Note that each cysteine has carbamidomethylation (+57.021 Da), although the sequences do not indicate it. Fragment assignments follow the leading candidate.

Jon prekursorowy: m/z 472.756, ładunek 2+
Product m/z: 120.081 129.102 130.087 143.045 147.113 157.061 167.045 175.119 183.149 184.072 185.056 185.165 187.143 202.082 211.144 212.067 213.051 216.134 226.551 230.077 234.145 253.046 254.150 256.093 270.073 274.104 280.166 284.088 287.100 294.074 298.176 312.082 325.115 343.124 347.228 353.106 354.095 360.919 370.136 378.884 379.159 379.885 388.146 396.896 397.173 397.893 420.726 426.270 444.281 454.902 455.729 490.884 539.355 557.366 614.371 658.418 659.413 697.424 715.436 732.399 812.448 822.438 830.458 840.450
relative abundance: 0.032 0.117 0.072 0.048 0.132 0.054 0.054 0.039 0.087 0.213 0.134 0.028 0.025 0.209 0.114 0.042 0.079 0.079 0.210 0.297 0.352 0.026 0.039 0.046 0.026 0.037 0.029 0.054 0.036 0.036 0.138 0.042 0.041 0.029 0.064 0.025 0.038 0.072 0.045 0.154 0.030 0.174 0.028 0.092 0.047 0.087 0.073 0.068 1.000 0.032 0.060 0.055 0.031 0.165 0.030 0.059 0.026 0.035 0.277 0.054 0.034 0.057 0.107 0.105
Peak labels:
* 147.113 = y1
* 234.145 = y2
* 347.228 = y3
* 444.281 = y4
* 557.366 = y5
* 658.418 = y6
* 715.436 = y7
* 830.458 = y8
* 230.077 = b2
* 287.100 = b3
* 388.146 = b4
* 129.102 = y1-H2O
* 130.087 = y1-NH3
* 216.134 = y2-H2O
* 426.270 = y4-H2O
* 539.355 = y5-H2O
* 697.424 = y7-H2O
* 812.448 = y8-H2O
* 212.067 = b2-H2O
* 213.051 = b2-NH3
* 270.073 = b3-NH3
* 370.136 = b4-H2O
* 202.082 = a2
* 183.149 = int. LP-CO
* 211.144 = int. LP
* 256.093 = int. DGT-H2O
* 274.104 = int. DGT
* 280.166 = int. PLS-H2O
* 298.176 = int. PLS
Sequences that fit:
1. NDGTLPLSK (99%)
Calculated mass: 943.4975 Da
Share of listed intensity explained: 62%
Bonds covered: 8 of 8
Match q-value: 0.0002
Observed mass: 943.497 Da
Order not shown by the fragments: none

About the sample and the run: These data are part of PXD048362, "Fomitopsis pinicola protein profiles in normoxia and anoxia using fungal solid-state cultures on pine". Organism: Fomitopsis pinicola. Digest: trypsin. MS used: Orbitrap Exploris 480.